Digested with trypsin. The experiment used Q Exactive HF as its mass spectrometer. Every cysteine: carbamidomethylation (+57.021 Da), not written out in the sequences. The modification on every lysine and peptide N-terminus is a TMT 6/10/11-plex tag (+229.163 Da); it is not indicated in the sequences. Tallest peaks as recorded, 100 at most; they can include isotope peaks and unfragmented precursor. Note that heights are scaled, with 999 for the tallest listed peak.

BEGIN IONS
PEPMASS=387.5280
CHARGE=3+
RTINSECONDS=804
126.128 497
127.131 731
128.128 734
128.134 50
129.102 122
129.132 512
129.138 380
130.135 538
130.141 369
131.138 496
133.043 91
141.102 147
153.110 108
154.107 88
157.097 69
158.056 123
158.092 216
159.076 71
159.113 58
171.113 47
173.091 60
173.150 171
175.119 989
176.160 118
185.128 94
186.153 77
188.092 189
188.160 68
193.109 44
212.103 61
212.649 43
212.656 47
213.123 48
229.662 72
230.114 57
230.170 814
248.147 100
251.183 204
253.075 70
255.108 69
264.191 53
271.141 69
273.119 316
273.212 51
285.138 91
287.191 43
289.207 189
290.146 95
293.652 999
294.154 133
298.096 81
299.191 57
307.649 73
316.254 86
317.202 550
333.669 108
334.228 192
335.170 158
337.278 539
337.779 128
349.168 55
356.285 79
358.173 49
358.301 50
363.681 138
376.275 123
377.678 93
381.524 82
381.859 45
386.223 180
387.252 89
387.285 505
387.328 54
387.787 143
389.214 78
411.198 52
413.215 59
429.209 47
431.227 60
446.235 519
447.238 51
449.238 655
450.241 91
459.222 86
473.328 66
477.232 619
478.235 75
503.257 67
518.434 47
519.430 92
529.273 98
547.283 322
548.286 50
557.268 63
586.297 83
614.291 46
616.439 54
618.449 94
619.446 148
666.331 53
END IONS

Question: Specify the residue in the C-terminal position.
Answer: R, arginine.

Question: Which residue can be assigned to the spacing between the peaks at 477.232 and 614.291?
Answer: For a gap of 137.059, the match is histidine (H), with residue mass 137.059.

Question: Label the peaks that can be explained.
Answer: 175.119 [y1] | 290.146 [y2] | 389.214 [y3] | 446.235 [y4] | 547.283 [y5] | 317.202 [b1] | 477.232 [b2] | 614.291 [b3] | 307.649 [b3++] | 358.173 [b4++] | 158.092 [y1-NH3] | 273.119 [y2-NH3] | 429.209 [y4-NH3] | 529.273 [y5-H2O] | 666.331 [y6-H2O] | 333.669 [y6-H2O++] | 459.222 [b2-H2O] | 349.168 [b4-H2O++] | 377.678 [b5-H2O++] | 289.207 [a1] | 449.238 [a2] | 586.297 [a3] | 381.524 [prec-H2O+++] | 129.102 [int. GV-CO] | 157.097 [int. GV] | 159.076 [int. TG] | 298.096 [int. CH] | 133.043 [imm(C(cam))] | 230.170 [cleaved tag] | 126.128 [reporter ion] | 127.131 [reporter ion] | 128.128 [reporter ion] | 128.134 [reporter ion] | 129.132 [reporter ion] | 129.138 [reporter ion] | 130.135 [reporter ion] | 130.141 [reporter ion] | 131.138 [reporter ion] | 381.859 [prec-H2O+++ 13C] | 447.238 [y4 13C] | 450.241 [a2 13C] | 478.235 [b2 13C] | 548.286 [y5 13C]

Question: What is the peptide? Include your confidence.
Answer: SCHTGVDR
Certainty: secure, 99%
Other candidates: none

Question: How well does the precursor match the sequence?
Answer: The computed m/z is 387.5275; the error is therefore +1.3 ppm.